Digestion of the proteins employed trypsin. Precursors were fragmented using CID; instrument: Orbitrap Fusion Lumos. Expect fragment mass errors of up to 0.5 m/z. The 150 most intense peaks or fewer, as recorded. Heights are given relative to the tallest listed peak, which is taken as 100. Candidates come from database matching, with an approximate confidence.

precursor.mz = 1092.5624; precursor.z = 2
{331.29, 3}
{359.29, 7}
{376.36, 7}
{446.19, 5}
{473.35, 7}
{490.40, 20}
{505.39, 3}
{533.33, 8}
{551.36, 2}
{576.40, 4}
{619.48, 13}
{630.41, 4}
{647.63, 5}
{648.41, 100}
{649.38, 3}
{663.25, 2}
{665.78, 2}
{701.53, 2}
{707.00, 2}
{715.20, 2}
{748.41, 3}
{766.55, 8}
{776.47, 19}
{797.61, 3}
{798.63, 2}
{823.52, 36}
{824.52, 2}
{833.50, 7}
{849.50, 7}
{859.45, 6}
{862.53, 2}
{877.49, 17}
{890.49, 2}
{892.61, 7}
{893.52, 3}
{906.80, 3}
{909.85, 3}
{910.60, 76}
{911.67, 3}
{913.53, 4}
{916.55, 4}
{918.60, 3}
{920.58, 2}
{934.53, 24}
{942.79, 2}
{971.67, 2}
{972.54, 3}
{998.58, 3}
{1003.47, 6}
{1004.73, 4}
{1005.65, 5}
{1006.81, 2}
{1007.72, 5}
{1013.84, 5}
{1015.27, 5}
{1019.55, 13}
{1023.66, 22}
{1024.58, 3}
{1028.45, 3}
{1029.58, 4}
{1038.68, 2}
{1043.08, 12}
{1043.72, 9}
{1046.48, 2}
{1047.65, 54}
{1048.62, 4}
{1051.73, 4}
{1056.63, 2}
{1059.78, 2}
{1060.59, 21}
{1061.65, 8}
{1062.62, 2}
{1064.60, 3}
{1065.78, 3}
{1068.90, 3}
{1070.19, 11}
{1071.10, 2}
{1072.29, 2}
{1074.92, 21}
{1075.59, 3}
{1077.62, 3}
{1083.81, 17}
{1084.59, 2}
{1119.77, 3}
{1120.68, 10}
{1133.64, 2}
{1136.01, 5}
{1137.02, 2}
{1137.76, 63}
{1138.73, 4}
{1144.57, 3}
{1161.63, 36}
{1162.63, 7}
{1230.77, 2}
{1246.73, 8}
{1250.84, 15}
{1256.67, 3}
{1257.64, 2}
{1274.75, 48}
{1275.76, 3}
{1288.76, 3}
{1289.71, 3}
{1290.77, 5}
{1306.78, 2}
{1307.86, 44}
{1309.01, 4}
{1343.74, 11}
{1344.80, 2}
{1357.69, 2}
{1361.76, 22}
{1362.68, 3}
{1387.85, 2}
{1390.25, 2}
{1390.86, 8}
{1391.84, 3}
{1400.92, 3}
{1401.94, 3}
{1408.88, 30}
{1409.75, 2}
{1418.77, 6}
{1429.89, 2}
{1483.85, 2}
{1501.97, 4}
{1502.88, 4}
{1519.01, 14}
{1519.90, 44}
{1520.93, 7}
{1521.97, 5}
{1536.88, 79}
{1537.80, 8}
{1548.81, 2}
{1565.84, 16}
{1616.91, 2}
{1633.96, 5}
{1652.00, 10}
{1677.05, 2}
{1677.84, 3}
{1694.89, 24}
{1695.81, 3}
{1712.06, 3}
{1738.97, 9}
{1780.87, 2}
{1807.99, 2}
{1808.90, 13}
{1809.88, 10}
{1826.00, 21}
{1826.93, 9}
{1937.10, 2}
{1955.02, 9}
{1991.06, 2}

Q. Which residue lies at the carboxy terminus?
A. Lysine, written K.

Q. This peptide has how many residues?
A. Residues: 16.

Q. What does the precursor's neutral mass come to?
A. 2183.110 Da, found by subtracting 1.00728 from the m/z and multiplying the difference by 2.

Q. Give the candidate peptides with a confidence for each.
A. (tmt)-ESSDQTGINISGFENK(tmt), confident

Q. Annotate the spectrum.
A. 648.41 [b4] | 1536.88 [y12] | 910.60 [y6] | 1137.76 [y8] | 1047.65 [b8] | 1274.75 [b10] | 1519.90 [y12-NH3] | 1307.86 [y10] | 1161.63 [b9] | 823.52 [y5] | 1408.88 [y11] | 1694.89 [b14] | 934.53 [b7] | 1023.66 [y7] | 1361.76 [b11] | 1826.00 [y15] | 490.40 [y2] | 776.47 [b5] | 877.49 [b6] | 1083.81 [precursor-H2O++] | 1565.84 [b13] | 1250.84 [y9] | 1808.90 [b15] | 619.48 [y3] | 1343.74 [b11-H2O] | 1809.88 [b15 M+1] | 1652.00 [y13] | 1120.68 [y8-NH3] | 1826.93 [y15 M+1] | 1738.97 [y14] | 1390.86 [y11-H2O] | 1246.73 [a10] | 1537.80 [y12 M+1] | 766.55 [y4] | 533.33 [b3] | 849.50 [a6] | 376.36 [y1] | 473.35 [y2-NH3] | 1520.93 [y12-NH3 M+1] | 892.61 [y6-H2O] | 1162.63 [b9 M+1] | 359.29 [b1] | 1418.77 [b12] | 859.45 [b6-H2O] | 1290.77 [y10-NH3] | 1005.65 [y7-H2O] | 1633.96 [y13-H2O] | 913.53 [y15++] | 630.41 [b4-H2O] | 916.55 [b7-H2O] | 1309.01 [y10 M+1] | 1138.73 [y8 M+1] | 1029.58 [b8-H2O] | 1048.62 [b8 M+1] | 1275.76 [b10 M+1] | 1695.81 [b14 M+1] | 505.39 [a3] | 1119.77 [y8-H2O] | 331.29 [a1] | 649.38 [b4 M+1] | 911.67 [y6 M+1] | 1144.57 [b9-NH3] | 1362.68 [b11 M+1] | 1256.67 [b10-H2O] | 1024.58 [y7 M+1] | 1006.81 [y7-H2O M+1] | 1133.64 [a9] | 1807.99 [y15-H2O] | 1409.75 [y11 M+1] | 824.52 [y5 M+1] | 1548.81 [b13-NH3]